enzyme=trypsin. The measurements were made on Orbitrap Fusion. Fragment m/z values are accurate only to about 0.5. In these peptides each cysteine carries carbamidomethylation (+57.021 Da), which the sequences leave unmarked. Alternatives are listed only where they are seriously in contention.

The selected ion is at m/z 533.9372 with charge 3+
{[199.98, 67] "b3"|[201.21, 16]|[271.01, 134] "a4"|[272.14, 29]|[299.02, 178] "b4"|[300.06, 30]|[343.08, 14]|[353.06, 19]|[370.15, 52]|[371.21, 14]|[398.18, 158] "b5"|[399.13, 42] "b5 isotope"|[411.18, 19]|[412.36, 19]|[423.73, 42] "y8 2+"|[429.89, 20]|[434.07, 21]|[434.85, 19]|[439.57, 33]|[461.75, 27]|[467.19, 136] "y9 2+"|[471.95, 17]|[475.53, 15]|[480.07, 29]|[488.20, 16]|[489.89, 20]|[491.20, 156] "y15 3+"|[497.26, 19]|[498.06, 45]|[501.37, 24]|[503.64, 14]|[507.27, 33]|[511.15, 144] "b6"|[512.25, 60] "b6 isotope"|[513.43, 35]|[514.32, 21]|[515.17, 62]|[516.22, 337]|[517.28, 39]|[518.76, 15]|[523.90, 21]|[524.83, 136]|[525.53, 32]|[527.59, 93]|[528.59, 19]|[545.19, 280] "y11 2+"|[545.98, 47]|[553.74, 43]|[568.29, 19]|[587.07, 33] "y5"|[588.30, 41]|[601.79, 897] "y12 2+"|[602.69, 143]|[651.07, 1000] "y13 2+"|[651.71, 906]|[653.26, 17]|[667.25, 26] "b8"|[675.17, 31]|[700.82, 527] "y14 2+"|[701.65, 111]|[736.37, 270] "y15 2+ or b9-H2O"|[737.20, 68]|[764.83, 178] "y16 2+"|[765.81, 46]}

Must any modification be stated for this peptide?
No modifications to list.

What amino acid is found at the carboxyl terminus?
Lysine [K].

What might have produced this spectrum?
AGAVVIGVSGDSSESHK (confidence 99%)

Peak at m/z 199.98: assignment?
m/z 199.98, ion b3, the first 3 residues (AGA), charge 1+.

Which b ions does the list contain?
b3, b4, b5, b6 and b8.